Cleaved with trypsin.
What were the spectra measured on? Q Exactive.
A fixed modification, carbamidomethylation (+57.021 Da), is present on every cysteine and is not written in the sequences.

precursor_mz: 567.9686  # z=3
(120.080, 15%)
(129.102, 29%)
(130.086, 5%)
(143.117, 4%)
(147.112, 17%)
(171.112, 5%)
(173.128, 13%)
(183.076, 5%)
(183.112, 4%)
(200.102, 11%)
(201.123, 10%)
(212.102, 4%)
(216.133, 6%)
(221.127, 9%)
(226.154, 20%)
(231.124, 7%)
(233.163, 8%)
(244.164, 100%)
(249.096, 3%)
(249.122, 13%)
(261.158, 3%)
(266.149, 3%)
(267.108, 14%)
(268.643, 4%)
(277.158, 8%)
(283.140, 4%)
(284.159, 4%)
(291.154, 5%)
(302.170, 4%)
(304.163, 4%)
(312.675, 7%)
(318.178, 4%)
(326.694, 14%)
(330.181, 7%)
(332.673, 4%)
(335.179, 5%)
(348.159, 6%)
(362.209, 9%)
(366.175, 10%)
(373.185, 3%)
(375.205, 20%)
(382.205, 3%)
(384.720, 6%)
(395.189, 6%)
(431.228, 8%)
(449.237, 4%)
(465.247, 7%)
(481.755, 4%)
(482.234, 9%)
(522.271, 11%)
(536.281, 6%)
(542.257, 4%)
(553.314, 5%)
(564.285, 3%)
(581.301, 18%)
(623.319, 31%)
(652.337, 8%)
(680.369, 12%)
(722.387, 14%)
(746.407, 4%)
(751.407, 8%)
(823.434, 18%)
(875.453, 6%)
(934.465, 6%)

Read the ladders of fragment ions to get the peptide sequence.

Precursor m/z 567.9686 at 3+ works out to 1700.884 Da neutral mass.

From a start of water plus a proton (19.018), the y ions read from the C-terminal end:
y1 147.112: +128.094 = K
y2 244.164: +97.052 = P
y3 375.205: +131.041 = M
y4 522.271: +147.066 = F
y5 623.319: +101.048 = T
y6 722.387: +99.068 = V
y7 823.434: +101.047 = T
Interval from the last y ion to the full peptide (MH+): 878.46 = unidentified residues

Here is the b series, read from the N-terminus and starting from a proton (1.007):
b2 216.133: +215.126 = a gap, perhaps K + S
b4 482.234: +266.101 = a gap, perhaps E + H
b5 581.301: +99.067 = V
b6 680.369: +99.068 = V
b7 751.407: +71.038 = A

Joining the ladders at b 751.407 and y 823.434: 128.06 = Q

Reading, N- to C-terminus: <gap 215.126><gap 266.101>VVAQTVTFMPK (unresolved stretches are given as masses).

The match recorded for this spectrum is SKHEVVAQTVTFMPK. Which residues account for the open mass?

215.126: SK, 215.127 by calculation
266.101: HE, 266.102 by calculation
The peptide's calculated mass is 1700.892 Da.

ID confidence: confident
Assigned peaks:
120.080,imm(F)
129.102,y1-H2O+
130.086,y1-NH3+
143.117,internal VA-CO
147.112,y1+
171.112,internal VA
173.128,internal TV-CO
183.112,internal TV-H2O
200.102,internal AQ
201.123,internal TV
216.133,b2+
221.127,internal TF-CO
226.154,y2-H2O+
244.164,y2+
249.096,internal HE-H2O
249.122,internal TF
267.108,internal HE
284.159,internal TVT-H2O
291.154,b5++
302.170,internal TVT
335.179,b3-H2O+
366.175,internal HEV
375.205,y3+
431.228,b8-H2O++
449.237,internal TVTF
465.247,internal HEVV
481.755,b9-H2O++
482.234,b4+
522.271,y4+
581.301,b5+
623.319,y5+
680.369,b6+
722.387,y6+
751.407,b7+
823.434,y7+
934.465,y8-NH3+